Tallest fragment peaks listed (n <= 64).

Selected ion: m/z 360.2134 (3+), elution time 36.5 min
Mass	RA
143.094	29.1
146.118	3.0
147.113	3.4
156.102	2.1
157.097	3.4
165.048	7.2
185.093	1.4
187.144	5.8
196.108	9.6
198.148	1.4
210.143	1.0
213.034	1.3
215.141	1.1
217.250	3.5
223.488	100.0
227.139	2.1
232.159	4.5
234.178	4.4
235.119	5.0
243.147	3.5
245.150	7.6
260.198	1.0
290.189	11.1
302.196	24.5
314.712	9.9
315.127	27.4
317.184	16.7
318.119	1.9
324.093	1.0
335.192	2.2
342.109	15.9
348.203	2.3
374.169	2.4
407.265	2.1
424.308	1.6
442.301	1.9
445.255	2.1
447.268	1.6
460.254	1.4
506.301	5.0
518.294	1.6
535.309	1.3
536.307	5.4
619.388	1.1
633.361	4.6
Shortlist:
* PHIVPSISTK 0.80
* something unlisted 0.20
Precursor neutral mass: 1077.618 Da
Assigned peaks: 147.113 -> y1; 235.119 -> b2; 317.184 -> y3-18; 335.192 -> y3; 348.203 -> b3; 447.268 -> b4; 535.309 -> y5

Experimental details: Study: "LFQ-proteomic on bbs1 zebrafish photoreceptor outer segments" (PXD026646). This sample is of Danio rerio origin. Conditions of this sample: material: photoreceptor outer segments (retina); genotype: bbs1 knockout; time: adult, 5 months; extract: sucrose gradient enriched outer segments. The sample was digested using trypsin. Acquired on Q Exactive HF with HCD.